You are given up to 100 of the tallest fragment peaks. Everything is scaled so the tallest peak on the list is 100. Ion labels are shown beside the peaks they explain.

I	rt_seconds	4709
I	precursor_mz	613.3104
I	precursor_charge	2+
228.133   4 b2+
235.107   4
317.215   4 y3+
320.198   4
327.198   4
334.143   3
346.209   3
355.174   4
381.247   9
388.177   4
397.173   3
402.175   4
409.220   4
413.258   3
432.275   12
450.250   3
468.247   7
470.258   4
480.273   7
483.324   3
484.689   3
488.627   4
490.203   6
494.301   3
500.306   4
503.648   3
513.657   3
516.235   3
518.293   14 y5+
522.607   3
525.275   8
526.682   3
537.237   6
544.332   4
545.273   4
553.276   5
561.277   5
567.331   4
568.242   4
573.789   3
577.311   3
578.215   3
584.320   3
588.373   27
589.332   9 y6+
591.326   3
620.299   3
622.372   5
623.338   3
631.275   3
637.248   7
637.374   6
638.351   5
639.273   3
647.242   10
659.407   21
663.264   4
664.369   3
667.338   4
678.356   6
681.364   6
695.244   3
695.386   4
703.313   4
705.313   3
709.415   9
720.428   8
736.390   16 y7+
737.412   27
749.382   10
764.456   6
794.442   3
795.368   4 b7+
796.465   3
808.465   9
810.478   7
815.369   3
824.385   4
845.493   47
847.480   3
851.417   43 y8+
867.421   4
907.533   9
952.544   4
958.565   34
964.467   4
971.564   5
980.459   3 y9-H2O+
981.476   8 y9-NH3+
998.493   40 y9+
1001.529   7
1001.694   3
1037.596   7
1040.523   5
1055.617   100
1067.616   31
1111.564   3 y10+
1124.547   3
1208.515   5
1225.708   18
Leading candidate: [+57.0215]-GLFDFASNLGK
Estimated probability: 0.80
Measured neutral mass: 1224.606 Da

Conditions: Enzyme used for proteolysis: trypsin. Measured on timsTOF Pro.